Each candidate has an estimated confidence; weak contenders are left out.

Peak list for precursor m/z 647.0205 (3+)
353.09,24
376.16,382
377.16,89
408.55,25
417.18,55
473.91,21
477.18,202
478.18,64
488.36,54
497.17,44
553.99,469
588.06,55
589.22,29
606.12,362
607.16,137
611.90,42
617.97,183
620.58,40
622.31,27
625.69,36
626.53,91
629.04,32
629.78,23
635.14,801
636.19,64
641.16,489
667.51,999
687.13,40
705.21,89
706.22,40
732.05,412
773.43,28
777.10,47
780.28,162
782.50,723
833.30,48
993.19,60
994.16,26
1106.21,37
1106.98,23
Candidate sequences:
1. (+229.16)-METSVSEIQVETK(+229.16)	99%
Modified residues: a TMT 6/10/11-plex tag on the N-terminus and a TMT 6/10/11-plex tag on K13
Chemical formula: C77[13C]8H145N17[15N]2O29S
Theoretical neutral mass: 1938.0385 Da
Precursor error: +0.6 ppm
Cleavages seen: 7 of 12
Protein: A-kinase anchor protein 5 (Akap5, D3YVF0)
Location: 1-13
Protein's organism: Mus musculus
Stretches of unproven order: M1-V5, S6-E7
Annotated peaks: b10++ = 667.51 | b12++ = 782.50 | precursor-H2O+++ = 641.16 | b8++ = 553.99 | b11++ = 732.05 | y1 = 376.16 | y3 = 606.12 | y2 = 477.18 | b9++ = 617.97 | y3 iso1 = 607.16 | y1 iso1 = 377.16 | y4 = 705.21 | y2 iso1 = 478.18 | b7 = 993.19 | y5++ = 417.18 | y3-H2O = 588.06 | y5 = 833.30 | b5 = 777.10 | b7++ = 497.17 | y4 iso1 = 706.22 | b8 = 1106.21 | b7 iso1 = 994.16 | y4++ = 353.09 | y6++ = 473.91

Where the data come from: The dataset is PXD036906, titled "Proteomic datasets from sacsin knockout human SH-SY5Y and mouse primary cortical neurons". The sample was obtained from Mus musculus. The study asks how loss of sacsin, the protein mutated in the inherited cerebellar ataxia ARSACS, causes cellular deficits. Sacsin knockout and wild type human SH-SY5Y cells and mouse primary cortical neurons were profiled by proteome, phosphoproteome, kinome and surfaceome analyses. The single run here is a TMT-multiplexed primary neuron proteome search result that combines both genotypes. The protease used was trypsin. Fragmentation mode: CID. MS2 resolution: low (0.5 m/z tolerance).